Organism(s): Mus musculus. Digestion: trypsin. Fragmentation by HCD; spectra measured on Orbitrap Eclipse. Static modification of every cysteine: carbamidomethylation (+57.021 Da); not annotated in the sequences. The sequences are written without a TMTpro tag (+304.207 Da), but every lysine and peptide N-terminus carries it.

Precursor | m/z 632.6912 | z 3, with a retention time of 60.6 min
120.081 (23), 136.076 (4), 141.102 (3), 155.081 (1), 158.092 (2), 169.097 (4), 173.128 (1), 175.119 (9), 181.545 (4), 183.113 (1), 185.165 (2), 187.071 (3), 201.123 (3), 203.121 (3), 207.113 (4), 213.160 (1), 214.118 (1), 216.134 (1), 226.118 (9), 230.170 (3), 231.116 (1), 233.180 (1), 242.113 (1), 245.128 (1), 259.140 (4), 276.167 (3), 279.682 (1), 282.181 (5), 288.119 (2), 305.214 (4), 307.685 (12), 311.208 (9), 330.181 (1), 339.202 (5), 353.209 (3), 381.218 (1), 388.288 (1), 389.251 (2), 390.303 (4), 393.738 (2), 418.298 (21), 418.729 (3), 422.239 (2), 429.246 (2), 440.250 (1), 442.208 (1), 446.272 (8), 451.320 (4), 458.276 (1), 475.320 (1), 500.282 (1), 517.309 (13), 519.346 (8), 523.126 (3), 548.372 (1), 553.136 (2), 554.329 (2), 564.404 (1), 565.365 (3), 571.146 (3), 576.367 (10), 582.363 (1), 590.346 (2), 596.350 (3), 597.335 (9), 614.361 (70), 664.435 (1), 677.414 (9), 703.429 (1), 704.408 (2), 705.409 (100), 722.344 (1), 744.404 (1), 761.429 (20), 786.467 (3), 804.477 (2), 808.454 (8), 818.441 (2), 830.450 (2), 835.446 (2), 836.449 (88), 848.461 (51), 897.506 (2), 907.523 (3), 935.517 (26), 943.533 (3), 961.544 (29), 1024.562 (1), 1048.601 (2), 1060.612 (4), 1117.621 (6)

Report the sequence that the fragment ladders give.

Precursor m/z 632.6912 at 3+ works out to 1895.052 Da neutral mass.

We read the y series from the C-terminus, starting from water plus a proton (19.018):
y1 175.119: +156.101 = R
y2 276.167: +101.048 = T
y3 389.251: +113.084 = L/I
y4 446.272: +57.021 = G
y5 517.309: +71.037 = A
y6 614.361: +97.052 = P
y7 761.429: +147.068 = F
y8 848.461: +87.032 = S
y9 961.544: +113.083 = L/I
y10 1060.612: +99.068 = V
Subtract the last y ion from the whole peptide (MH+): 835.45 = a gap, left open

b ions in order from the N-terminus, measured from a proton (1.007):
b1 418.298: +417.291 = L/I with the terminal +304.21
b2 519.346: +101.048 = T
b3 576.367: +57.021 = G
b4 705.409: +129.042 = E
b5 836.449: +131.040 = M
b6 935.517: +99.068 = V
b7 1048.601: +113.084 = L/I

The matched sequence, ITGEMVLSFPAGITR, has a theoretical mass of 1895.051 Da. The masses do not tell L from I, so that choice is not read from the ladders.

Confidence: 0.99
What each peak is: immonium F at 120.081, internal-PA-CO at 141.102, y1-NH3 at 158.092, internal-PA at 169.097, internal-LS-CO at 173.128, y1 at 175.119, internal-LS-H2O at 183.113, internal-VL-CO at 185.165, internal-GE at 187.071, internal-LS at 201.123, internal-MV-CO at 203.121, internal-VL at 213.160, internal-PAG at 226.118, internal-MV at 231.116, internal-FP at 245.128, y2-NH3 at 259.140, y2 at 276.167, internal-TGE at 288.119, whole tag at 305.214, y6^2 at 307.685, internal-PAGI at 339.202, y7^2 at 381.218, y3 at 389.251, a1 at 390.303, b1 at 418.298, y4-NH3 at 429.246, internal-PAGIT at 440.250, y4 at 446.272, y5-NH3 at 500.282, y5 at 517.309, b2 at 519.346, a3 at 548.372, b3 at 576.367, y6-H2O at 596.350, y6-NH3 at 597.335, y6 at 614.361, a4 at 677.414, b4 at 705.409, y7-NH3 at 744.404, y7 at 761.429, a5 at 808.454, b5-H2O at 818.441, y8-H2O at 830.450, b5 at 836.449, y8 at 848.461, a6 at 907.523, b6 at 935.517, y9-H2O at 943.533, y9 at 961.544, b7 at 1048.601, y10 at 1060.612, b8-H2O at 1117.621